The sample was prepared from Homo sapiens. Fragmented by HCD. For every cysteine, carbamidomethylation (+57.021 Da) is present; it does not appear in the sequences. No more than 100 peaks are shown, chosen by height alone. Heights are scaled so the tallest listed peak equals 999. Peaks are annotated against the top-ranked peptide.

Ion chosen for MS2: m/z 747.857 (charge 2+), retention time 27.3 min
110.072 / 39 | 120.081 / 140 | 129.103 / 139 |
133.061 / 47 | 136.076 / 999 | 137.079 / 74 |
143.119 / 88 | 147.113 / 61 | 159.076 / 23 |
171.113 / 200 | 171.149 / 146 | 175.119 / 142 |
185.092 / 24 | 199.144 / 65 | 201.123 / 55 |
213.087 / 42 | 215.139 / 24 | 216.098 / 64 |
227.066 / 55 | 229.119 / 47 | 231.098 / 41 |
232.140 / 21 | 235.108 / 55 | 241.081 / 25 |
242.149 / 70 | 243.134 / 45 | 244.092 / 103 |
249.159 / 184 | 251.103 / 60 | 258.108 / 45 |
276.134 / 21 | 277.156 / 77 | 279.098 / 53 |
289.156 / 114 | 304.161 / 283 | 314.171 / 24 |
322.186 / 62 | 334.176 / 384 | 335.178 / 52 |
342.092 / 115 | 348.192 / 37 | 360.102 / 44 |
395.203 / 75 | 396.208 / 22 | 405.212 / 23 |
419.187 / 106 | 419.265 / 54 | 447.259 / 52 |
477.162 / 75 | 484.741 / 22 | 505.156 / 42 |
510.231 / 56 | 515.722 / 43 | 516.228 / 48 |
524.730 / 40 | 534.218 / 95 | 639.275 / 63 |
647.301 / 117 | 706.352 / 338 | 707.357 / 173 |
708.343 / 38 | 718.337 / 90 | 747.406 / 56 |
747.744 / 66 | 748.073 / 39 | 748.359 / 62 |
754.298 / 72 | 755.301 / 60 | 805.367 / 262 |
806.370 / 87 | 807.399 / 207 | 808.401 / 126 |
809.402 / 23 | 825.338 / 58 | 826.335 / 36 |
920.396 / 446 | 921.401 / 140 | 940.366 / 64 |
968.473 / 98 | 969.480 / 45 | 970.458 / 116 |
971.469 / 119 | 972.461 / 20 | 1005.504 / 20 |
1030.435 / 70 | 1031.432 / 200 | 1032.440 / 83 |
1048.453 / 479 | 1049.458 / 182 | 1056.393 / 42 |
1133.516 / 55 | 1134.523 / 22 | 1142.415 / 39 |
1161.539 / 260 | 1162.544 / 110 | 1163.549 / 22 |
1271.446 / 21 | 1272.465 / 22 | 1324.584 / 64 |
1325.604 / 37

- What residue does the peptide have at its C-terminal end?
  R = arginine.

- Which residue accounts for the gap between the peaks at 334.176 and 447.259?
  The gap is 113.083, which matches leucine or isoleucine (L/I), residue mass 113.084.

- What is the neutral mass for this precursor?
  1493.699 Da = 2 × (m/z − 1.00728).

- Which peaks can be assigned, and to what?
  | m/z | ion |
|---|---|
| 136.08 | imm Y |
| 1048.45 | y9 |
| 920.40 | y8 |
| 334.18 | b3 |
| 304.16 | y2 |
| 805.37 | y7 |
| 1161.54 | y10 |
| 171.11 | b2 |
| 1031.43 | y9-NH3 |
| 249.16 | internal YL-CO |
| 1049.46 | y9 isotope |
| 175.12 | y1 |
| 921.40 | y8 isotope |
| 647.30 | y5 |
| 342.09 | internal DDE-H2O |
| 1162.54 | y10 isotope |
| 419.19 | y3 |
| 244.09 | internal QD |
| 534.22 | y4 |
| 718.34 | y6 |
| 143.12 | a2 |
| 806.37 | y7 isotope |
| 1032.44 | y9-NH3 isotope |
| 277.16 | internal YL |
| 137.08 | imm Y isotope |
| 1030.44 | y9-H2O |
| 242.15 | internal LQ |
| 216.10 | internal QD-CO |
| 201.12 | internal LD-CO |
| 235.11 | internal AY |
| 419.27 | a4 |
| 447.26 | b4 |
| 335.18 | b3 isotope |
| 516.23 | y9-H2O++ isotope |
| 229.12 | internal LD |
| 360.10 | internal DDE |
| 515.72 | y9-H2O++ |
| 524.73 | y9++ |
| 348.19 | internal AYL |
| 159.08 | internal SA |
| 405.21 | internal YLQ |
| 1163.55 | y10 2nd isotope |

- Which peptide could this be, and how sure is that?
  VAYLQDSALDDER [99%]

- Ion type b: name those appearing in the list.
  b2, b3 and b4.